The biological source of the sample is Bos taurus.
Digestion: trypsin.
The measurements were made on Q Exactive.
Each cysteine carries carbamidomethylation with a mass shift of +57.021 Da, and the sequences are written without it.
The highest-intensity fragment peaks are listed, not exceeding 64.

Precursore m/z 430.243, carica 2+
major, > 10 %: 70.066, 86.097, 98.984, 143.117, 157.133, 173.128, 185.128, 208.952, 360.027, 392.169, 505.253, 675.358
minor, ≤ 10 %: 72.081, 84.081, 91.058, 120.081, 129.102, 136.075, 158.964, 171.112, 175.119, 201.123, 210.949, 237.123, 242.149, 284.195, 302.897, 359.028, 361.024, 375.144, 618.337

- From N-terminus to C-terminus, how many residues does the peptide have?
  8 residues in total.

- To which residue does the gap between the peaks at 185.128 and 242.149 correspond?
  Measured gap 57.021 versus residue mass 57.021: a match to glycine (G).

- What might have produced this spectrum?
  ALGLLCGR (high, 99%)

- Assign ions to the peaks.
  [(86.10, "immonium L/I"), (675.36, "y6"), (157.13, "a2"), (505.25, "y4"), (185.13, "b2"), (143.12, "internal-LG-CO"), (392.17, "y3"), (242.15, "b3"), (175.12, "y1"), (618.34, "y5"), (171.11, "internal-LG"), (284.20, "internal-LGL"), (375.14, "y3-NH3")]

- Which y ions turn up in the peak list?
  y1, y3, y4, y5 and y6.

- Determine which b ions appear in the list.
  b2 and b3.

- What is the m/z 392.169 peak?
  m/z 392.169 = y3; the last 3 residues (CGR), charge 1+.

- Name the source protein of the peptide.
  NPC intracellular cholesterol transporter 1 (NPC1, A0A3Q1NDF8), residues 172 to 179.